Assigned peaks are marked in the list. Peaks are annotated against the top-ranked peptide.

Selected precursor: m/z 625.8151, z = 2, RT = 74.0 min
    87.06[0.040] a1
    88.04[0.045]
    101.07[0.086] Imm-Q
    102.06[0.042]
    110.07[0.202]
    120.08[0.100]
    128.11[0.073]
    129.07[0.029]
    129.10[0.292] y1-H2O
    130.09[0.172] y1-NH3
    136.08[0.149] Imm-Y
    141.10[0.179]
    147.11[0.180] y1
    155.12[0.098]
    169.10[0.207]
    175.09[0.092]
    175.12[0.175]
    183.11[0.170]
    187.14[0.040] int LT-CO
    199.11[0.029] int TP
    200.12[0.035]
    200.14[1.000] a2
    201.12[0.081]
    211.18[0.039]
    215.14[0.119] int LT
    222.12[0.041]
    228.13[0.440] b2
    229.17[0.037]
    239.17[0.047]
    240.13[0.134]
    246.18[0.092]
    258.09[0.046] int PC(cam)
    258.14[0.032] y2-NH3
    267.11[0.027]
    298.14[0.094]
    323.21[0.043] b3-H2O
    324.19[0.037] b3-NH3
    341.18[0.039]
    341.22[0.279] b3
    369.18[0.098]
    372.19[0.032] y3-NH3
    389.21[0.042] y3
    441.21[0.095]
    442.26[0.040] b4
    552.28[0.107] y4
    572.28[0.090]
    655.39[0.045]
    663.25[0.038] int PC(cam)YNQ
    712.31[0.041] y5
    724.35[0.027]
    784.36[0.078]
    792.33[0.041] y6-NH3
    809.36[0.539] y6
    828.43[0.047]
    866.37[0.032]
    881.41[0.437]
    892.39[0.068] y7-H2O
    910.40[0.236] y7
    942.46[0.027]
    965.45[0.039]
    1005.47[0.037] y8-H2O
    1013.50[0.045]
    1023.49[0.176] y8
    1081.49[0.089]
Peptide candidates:
  NLLTPC(cam)YNQK (high)
Modified residues: carbamidomethylation on C6; Chemical formula: C54H87N15O17S; Backbone bonds with an ion: 7 of 9; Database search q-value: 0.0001; Precursor neutral mass: 1249.616 Da; Residues whose order the peaks leave open: N1-L2, N8-Q9

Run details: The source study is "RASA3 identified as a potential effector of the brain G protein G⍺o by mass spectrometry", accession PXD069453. The sample derives from Mus musculus. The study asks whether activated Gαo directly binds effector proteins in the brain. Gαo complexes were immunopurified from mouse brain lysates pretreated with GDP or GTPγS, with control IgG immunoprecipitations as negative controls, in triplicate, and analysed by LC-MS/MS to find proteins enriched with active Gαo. Protein digestion was performed with trypsin. Data were collected on Q Exactive Plus.